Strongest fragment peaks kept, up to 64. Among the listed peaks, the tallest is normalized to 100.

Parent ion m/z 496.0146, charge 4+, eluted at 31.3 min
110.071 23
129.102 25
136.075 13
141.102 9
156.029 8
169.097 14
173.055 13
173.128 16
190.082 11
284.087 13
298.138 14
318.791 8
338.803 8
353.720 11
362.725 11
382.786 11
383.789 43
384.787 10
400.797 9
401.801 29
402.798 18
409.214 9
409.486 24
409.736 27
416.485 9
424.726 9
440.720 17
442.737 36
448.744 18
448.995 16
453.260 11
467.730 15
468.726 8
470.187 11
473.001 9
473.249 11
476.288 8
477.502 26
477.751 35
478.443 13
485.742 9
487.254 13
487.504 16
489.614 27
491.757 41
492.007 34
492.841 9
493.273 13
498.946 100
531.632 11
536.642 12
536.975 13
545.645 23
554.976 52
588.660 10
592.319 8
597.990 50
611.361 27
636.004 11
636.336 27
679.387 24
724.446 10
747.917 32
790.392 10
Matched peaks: b12+++ at 498.946, b14+++ at 554.976, b15+++ at 597.990, precursor-NH3++++ at 491.757, precursor-NH3++++ iso1 at 492.007, b12++ at 747.917, b5 at 611.361, b11++ at 679.387, imm H at 110.071, internal-PAE at 298.138, imm Y at 136.075, y2-NH3 at 173.055, b11+++ at 453.260, b16+++ at 636.004, y2 at 190.082, b6-H2O++ at 353.720, y5-NH3 at 470.187, b6++ at 362.725, b6 at 724.446, b8++ at 476.288
Top hit: QRTPKIQVYSRHPAENG, probability 99%
Formula: C85H137N29O26 | Calculated mass: 1980.0290 Da | Matched intensity: 42% | Stretches of unproven order: Q1-K5, Q7-V8, Y9-R11, P13-A14

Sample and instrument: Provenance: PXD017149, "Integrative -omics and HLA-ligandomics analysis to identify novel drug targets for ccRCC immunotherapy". This sample is of Homo sapiens origin. Conditions of this sample: material: tumor tissue; clinical group: clear cell renal cell carcinoma; extract: HLA class II peptides (Tü39 and L243 immunoprecipitation). Undigested sample; no protease applied. Spectra were recorded on LTQ Orbitrap using HCD fragmentation.